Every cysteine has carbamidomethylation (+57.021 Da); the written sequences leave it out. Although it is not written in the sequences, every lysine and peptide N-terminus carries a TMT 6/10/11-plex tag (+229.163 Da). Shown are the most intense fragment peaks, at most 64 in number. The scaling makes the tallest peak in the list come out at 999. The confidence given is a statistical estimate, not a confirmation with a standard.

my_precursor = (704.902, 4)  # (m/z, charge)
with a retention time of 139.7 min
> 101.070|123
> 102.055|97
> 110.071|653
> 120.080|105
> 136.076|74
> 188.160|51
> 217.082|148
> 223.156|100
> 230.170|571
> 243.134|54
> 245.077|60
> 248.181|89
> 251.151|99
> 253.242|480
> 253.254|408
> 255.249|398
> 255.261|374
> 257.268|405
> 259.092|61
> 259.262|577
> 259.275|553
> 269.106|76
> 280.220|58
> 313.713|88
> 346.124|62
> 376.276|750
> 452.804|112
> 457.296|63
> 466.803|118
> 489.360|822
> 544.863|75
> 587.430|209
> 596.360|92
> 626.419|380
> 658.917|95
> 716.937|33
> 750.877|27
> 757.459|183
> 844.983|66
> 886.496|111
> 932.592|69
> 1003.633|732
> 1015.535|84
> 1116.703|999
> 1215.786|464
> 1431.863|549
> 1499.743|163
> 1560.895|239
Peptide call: KPTFALVTDEQLEEMHLK
Confidence in the match: 0.99
Other contenders: none
Calculated mass: 2815.5762 Da | Matched intensity: 67% | Cleavages seen: 15 of 17 | Observed mass: 2815.579 Da | Order taken from the database: P2-F4
Peak assignments:
* 101.070 = Imm-Q
* 102.055 = Imm-E
* 110.071 = Imm-H
* 120.080 = Imm-F
* 217.082 = internal TD
* 223.156 = internal HL-CO
* 230.170 = cleaved tag
* 243.134 = internal LE
* 245.077 = internal DE
* 251.151 = internal HL
* 259.092 = internal EE
* 269.106 = internal MH
* 313.713 = y3++
* 346.124 = internal TDE
* 376.276 = y1+
* 466.803 = b4++
* 489.360 = y2+
* 587.430 = b1+
* 626.419 = y3+
* 658.917 = b8++
* 750.877 = y10++
* 757.459 = y4+
* 844.983 = b11++
* 886.496 = y5+
* 932.592 = b4+
* 1003.633 = b5+
* 1015.535 = y6+
* 1116.703 = b6+
* 1215.786 = b7+
* 1431.863 = b9+
* 1560.895 = b10+

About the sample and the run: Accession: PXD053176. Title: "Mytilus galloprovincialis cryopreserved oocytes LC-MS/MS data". The sample is from Mytilus galloprovincialis. Proteins were cut into peptides with trypsin. The spectra were recorded on LTQ Orbitrap Elite.